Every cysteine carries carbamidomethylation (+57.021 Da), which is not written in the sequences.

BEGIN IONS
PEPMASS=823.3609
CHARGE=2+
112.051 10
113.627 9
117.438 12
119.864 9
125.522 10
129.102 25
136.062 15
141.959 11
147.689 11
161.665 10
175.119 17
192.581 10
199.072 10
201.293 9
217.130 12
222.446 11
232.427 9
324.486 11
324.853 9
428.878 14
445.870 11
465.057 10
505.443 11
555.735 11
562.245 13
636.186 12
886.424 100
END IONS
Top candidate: no reliable match

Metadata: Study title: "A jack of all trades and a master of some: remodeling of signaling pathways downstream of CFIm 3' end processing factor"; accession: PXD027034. Sample: Homo sapiens. The sample: material: cultured cells (cell line). MS/MS acquired on Q Exactive HF.